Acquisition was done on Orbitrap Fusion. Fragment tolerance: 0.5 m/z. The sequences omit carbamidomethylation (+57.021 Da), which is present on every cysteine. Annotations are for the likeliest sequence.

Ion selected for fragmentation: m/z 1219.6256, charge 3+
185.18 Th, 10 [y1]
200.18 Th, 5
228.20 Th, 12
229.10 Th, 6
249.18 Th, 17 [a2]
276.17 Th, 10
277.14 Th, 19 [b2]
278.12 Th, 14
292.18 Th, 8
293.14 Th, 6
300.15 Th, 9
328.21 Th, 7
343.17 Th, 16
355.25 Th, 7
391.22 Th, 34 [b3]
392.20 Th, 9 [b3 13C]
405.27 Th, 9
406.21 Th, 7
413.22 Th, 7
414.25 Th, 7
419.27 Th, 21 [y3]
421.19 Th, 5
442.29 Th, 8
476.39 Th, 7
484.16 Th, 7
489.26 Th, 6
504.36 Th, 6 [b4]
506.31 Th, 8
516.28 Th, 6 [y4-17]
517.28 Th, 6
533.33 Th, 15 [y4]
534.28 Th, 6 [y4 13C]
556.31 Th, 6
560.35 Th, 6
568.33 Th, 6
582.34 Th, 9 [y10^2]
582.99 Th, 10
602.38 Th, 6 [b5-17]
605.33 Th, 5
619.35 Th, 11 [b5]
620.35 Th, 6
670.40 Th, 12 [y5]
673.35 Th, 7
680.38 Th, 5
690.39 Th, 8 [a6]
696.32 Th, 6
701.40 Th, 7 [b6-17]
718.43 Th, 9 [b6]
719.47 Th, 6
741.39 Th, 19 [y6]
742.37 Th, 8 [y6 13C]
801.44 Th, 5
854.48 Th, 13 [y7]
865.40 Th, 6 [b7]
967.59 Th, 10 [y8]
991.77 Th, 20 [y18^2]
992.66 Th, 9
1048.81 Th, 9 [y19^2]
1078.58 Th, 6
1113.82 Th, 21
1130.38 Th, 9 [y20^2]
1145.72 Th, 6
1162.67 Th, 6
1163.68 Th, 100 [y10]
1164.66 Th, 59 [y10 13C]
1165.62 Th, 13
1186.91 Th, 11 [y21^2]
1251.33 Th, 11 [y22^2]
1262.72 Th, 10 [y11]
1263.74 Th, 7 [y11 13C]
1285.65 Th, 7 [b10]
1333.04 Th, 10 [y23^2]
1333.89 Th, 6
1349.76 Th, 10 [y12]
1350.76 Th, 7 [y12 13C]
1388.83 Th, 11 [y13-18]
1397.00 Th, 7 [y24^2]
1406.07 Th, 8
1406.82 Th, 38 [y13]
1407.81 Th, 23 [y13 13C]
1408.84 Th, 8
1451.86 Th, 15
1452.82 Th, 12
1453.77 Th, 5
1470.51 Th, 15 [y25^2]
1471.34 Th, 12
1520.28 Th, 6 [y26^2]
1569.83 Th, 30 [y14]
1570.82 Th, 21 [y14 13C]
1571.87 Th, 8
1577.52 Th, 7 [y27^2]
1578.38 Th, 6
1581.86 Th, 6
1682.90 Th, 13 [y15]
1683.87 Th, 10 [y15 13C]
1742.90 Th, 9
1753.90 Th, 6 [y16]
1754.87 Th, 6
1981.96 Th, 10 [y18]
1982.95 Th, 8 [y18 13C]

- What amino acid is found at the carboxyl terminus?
  R = arginine.

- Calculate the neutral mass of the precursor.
  Subtract 1.00728 from the m/z and multiply the result by 3: 3655.855 Da.

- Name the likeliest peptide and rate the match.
  LYNLDVFQYELYNPMALYGSVPVLLAHNPHR(+10.01)
Posterior probability: 99%

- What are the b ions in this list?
  b2, b3, b4, b5, b6, b7 and b10.

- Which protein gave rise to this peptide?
  Neutral alpha-glucosidase AB (GANAB, Q14697), residues 279 to 309.

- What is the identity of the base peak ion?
  m/z 1163.68 is labelled y10, which refers to the last 10 residues (PVLLAHNPHR), charge 1+.